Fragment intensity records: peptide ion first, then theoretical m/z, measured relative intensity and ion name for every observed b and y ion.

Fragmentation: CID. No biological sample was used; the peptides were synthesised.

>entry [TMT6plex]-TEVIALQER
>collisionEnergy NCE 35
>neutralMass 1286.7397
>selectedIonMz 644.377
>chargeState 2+
* 273.156 / 7 y4++
* 304.162 / 4 y2+
* 331.218 / 15 b1+
* 414.751 / 15 y7++
* 432.220 / 17 y3+
* 460.260 / 55 b2+
* 479.272 / 1 y8++
* 545.304 / 17 y4+
* 559.329 / 55 b3+
* 616.341 / 55 y5+
* 672.413 / 61 b4+
* 729.425 / 37 y6+
* 743.450 / 100 b5+
* 828.494 / 66 y7+
* 856.534 / 52 b6+
* 957.536 / 45 y8+
* 984.593 / 27 b7+
* 1113.635 / 45 b8+

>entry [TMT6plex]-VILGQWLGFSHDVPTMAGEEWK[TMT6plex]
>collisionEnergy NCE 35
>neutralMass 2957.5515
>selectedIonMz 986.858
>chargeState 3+
* 329.239 / 2 b1+
* 376.276 / 4 y1+
* 442.323 / 4 b2+
* 555.407 / 4 b3+
* 562.355 / 6 y2+
* 612.428 / 2 b4+
* 639.323 / 2 y9++
* 691.398 / 5 y3+
* 734.419 / 4 b11++
* 740.487 / 9 b5+
* 791.933 / 100 b12++
* 814.901 / 3 y12++
* 820.440 / 2 y4+
* 841.467 / 51 b13++
* 858.417 / 2 y13++
* 877.462 / 13 y5+
* 889.993 / 2 b14++
* 926.566 / 9 b6+
* 931.951 / 5 y14++
* 940.517 / 3 b15++
* 948.499 / 11 y6+
* 960.462 / 2 y15++
* 1006.037 / 2 b16++
* 1039.650 / 10 b7+
* 1041.556 / 7 b17++
* 1079.539 / 4 y7+
* 1096.672 / 7 b8+
* 1110.043 / 1 y17++
* 1134.588 / 4 b19++
* 1180.587 / 3 y8+
* 1199.109 / 5 b20++
* 1202.583 / 3 y19++
* 1243.740 / 8 b9+
* 1259.125 / 1 y20++
* 1277.640 / 63 y9+
* 1315.667 / 4 y21++
* 1330.772 / 7 b10+
* 1376.708 / 8 y10+
* 1491.735 / 5 y11+
* 1582.858 / 1 b12+
* 1628.794 / 1 y12+
* 1681.926 / 2 b13+

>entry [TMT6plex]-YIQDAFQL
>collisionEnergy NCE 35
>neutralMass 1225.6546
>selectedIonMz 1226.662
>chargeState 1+
* 393.234 / 9 b1+
* 478.266 / 3 y4+
* 506.318 / 13 b2+
* 634.376 / 16 b3+
* 749.403 / 100 b4+
* 820.440 / 52 b5+
* 834.436 / 1 y7+
* 967.509 / 71 b6+
* 1095.567 / 87 b7+

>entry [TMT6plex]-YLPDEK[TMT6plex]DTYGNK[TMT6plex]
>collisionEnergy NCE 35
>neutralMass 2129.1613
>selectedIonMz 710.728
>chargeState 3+
* 274.174 / 1 y3++
* 376.276 / 10 y1+
* 393.234 / 33 b1+
* 490.319 / 4 y2+
* 506.318 / 37 b2+
* 547.340 / 12 y3+
* 602.853 / 15 b6++
* 603.370 / 8 b3+
* 642.372 / 22 y7++
* 660.366 / 100 b7++
* 706.893 / 2 y8++
* 718.397 / 29 b4+
* 764.406 / 2 y9++
* 792.422 / 7 b9++
* 811.451 / 50 y5+
* 812.933 / 59 y10++
* 820.932 / 7 b10++
* 847.440 / 9 b5+
* 869.475 / 32 y11++
* 877.954 / 11 b11++
* 926.478 / 8 y6+
* 1319.725 / 2 b7+

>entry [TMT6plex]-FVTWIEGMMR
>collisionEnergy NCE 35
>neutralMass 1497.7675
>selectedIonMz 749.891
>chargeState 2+
* 312.136 / 1 y5++
* 368.678 / 4 y6++
* 377.239 / 55 b1+
* 437.200 / 9 y3+
* 476.307 / 44 b2+
* 494.221 / 100 y4+
* 512.241 / 2 y8++
* 561.775 / 2 y9++
* 577.355 / 56 b3+
* 623.264 / 9 y5+
* 736.348 / 35 y6+
* 763.434 / 47 b4+
* 876.518 / 62 b5+
* 922.427 / 26 y7+
* 1005.561 / 57 b6+
* 1023.475 / 75 y8+
* 1062.582 / 31 b7+
* 1122.543 / 53 y9+
* 1193.623 / 17 b8+
* 1324.663 / 11 b9+

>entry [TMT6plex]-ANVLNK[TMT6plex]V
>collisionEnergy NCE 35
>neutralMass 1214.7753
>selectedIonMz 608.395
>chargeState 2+
* 301.207 / 19 b1+
* 351.739 / 2 y4++
* 415.250 / 26 b2+
* 458.295 / 1 y6++
* 475.344 / 14 y2+
* 514.319 / 62 b3+
* 549.855 / 100 b6++
* 589.387 / 32 y3+
* 627.403 / 21 b4+
* 702.471 / 48 y4+
* 741.446 / 12 b5+
* 801.540 / 16 y5+
* 915.582 / 33 y6+

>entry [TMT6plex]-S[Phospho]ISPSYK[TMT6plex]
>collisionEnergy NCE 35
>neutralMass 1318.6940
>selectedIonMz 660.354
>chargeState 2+
* 362.216 / 2 y4++
* 376.276 / 16 y1+
* 397.169 / 17 b1+
* 510.253 / 2 b2+
* 539.339 / 12 y2+
* 597.285 / 10 b3+
* 626.371 / 15 y3+
* 694.337 / 8 b4+
* 723.424 / 100 y4+
* 781.369 / 1 b5+
* 810.456 / 54 y5+
* 923.540 / 35 y6+
* 944.433 / 4 b6+

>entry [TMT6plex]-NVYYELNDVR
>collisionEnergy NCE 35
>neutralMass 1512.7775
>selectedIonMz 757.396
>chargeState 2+
* 274.187 / 48 y2+
* 344.213 / 11 b1+
* 443.282 / 10 b2+
* 606.345 / 13 b3+
* 616.341 / 15 y5+
* 745.384 / 2 y6+
* 769.408 / 8 b4+
* 898.451 / 27 b5+
* 908.447 / 8 y7+
* 1011.535 / 10 b6+
* 1071.510 / 15 y8+
* 1125.578 / 4 b7+
* 1170.579 / 7 y9+
* 1240.605 / 100 b8+
* 1339.673 / 5 b9+

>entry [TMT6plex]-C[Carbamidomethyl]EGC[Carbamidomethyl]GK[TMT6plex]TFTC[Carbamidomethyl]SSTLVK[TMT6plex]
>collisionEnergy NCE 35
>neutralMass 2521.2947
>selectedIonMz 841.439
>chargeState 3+
* 345.242 / 9 y4++
* 376.276 / 79 y1+
* 390.201 / 16 b1+
* 432.274 / 2 y6++
* 475.344 / 44 y2+
* 519.243 / 28 b2+
* 562.813 / 5 y8++
* 575.791 / 26 b6++
* 576.265 / 19 b3+
* 588.428 / 37 y3+
* 626.315 / 30 b7++
* 636.347 / 5 y9++
* 689.476 / 37 y4+
* 699.849 / 33 b8++
* 736.296 / 37 b4+
* 750.373 / 53 b9++
* 776.508 / 49 y5+
* 793.317 / 21 b5+
* 830.388 / 14 b10++
* 863.540 / 37 y6+
* 865.500 / 23 y11++
* 873.904 / 28 b11++
* 894.010 / 19 y12++
* 917.420 / 30 b12++
* 967.944 / 70 b13++
* 974.026 / 9 y13++
* 1002.537 / 81 y14++
* 1023.571 / 40 y7+
* 1024.486 / 100 b14++
* 1067.058 / 23 y15++
* 1074.020 / 88 b15++
* 1124.618 / 37 y8+
* 1150.575 / 5 b6+
* 1251.623 / 7 b7+
* 1271.687 / 14 y9+
* 1372.734 / 14 y10+
* 1398.691 / 2 b8+
* 1499.739 / 2 b9+
* 1659.769 / 2 b10+

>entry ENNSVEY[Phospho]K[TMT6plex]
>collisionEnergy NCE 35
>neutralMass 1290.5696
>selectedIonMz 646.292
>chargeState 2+
* 244.093 / 3 b2+
* 358.136 / 4 b3+
* 376.276 / 53 y1+
* 424.212 / 5 y4++
* 445.168 / 7 b4+
* 467.728 / 11 y5++
* 524.749 / 27 y6++
* 544.236 / 17 b5+
* 581.771 / 9 y7++
* 619.305 / 100 y2+
* 673.279 / 6 b6+
* 748.348 / 91 y3+
* 847.416 / 52 y4+
* 916.308 / 7 b7+
* 934.448 / 20 y5+
* 1048.491 / 4 y6+

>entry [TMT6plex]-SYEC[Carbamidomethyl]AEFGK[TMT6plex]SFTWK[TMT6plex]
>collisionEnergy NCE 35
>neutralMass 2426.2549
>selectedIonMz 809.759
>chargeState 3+
* 317.202 / 19 b1+
* 376.276 / 65 y1+
* 480.266 / 15 b2+
* 562.355 / 46 y2+
* 609.308 / 62 b3+
* 627.884 / 15 y6++
* 656.395 / 31 y7++
* 663.403 / 62 y3+
* 729.929 / 88 y8++
* 765.887 / 100 b9++
* 769.339 / 35 b4+
* 794.450 / 46 y9++
* 829.969 / 31 y10++
* 840.376 / 27 b5+
* 882.937 / 27 b11++
* 897.503 / 62 y5+
* 909.984 / 38 y11++
* 933.461 / 31 b12++
* 969.419 / 69 b6+
* 974.506 / 46 y12++
* 1026.500 / 42 b13++
* 1056.037 / 73 y13++
* 1116.487 / 27 b7+
* 1173.508 / 12 b8+
* 1311.782 / 12 y7+
* 1458.851 / 8 y8+

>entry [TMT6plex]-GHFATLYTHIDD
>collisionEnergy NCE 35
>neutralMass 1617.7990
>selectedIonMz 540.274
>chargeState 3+
* 212.629 / 4 b2++
* 249.072 / 8 y2+
* 250.111 / 1 y4++
* 286.163 / 55 b3++
* 287.192 / 6 b1+
* 321.682 / 86 b4++
* 362.156 / 9 y3+
* 372.206 / 74 b5++
* 382.167 / 3 y6++
* 424.251 / 100 b2+
* 428.748 / 31 b6++
* 438.709 / 6 y7++
* 489.232 / 6 y8++
* 499.215 / 15 y4+
* 510.279 / 24 b7++
* 560.803 / 12 b8++
* 571.319 / 14 b3+
* 598.285 / 6 y10++
* 600.262 / 31 y5+
* 629.333 / 51 b9++
* 642.356 / 22 b4+
* 666.815 / 4 y11++
* 685.875 / 29 b10++
* 743.404 / 32 b5+
* 763.326 / 76 y6+
* 856.488 / 4 b6+
* 876.410 / 24 y7+
* 977.457 / 49 y8+
* 1048.495 / 9 y9+
* 1120.599 / 3 b8+

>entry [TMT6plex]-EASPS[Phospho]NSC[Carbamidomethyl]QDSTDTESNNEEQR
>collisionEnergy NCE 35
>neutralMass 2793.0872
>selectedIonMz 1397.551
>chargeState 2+
* 430.250 / 6 b2+
* 432.220 / 4 y3+
* 517.282 / 21 b3+
* 561.263 / 3 y4+
* 614.335 / 4 b4+
* 675.306 / 10 y5+
* 789.349 / 5 y6+
* 876.381 / 45 y7+
* 1005.423 / 8 y8+
* 1090.887 / 14 y18++
* 1106.471 / 100 y9+
* 1139.414 / 1 y19++
* 1182.930 / 3 y20++
* 1221.498 / 13 y10+
* 1270.497 / 14 b9+
* 1322.546 / 29 y11+
* 1385.524 / 8 b10+
* 1409.578 / 78 y12+
* 1472.556 / 2 b11+
* 1524.604 / 12 y13+
* 1573.604 / 7 b12+
* 1652.663 / 5 y14+
* 1688.631 / 25 b13+
* 1812.694 / 14 y15+

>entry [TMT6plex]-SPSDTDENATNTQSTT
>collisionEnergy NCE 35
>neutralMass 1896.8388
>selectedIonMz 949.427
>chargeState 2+
* 308.145 / 6 y3+
* 317.202 / 18 b1+
* 436.204 / 8 y4+
* 501.287 / 16 b3+
* 537.251 / 15 y5+
* 616.314 / 13 b4+
* 651.294 / 15 y6+
* 717.362 / 24 b5+
* 752.342 / 43 y7+
* 823.379 / 23 y8+
* 832.389 / 27 b6+
* 937.422 / 16 y9+
* 961.431 / 47 b7+
* 1075.474 / 29 b8+
* 1146.511 / 100 b9+
* 1181.492 / 10 y11+
* 1247.559 / 61 b10+
* 1361.602 / 41 b11+
* 1397.566 / 3 y13+
* 1462.650 / 20 b12+
* 1484.598 / 4 y14+
* 1581.651 / 25 y15+
* 1590.708 / 23 b13+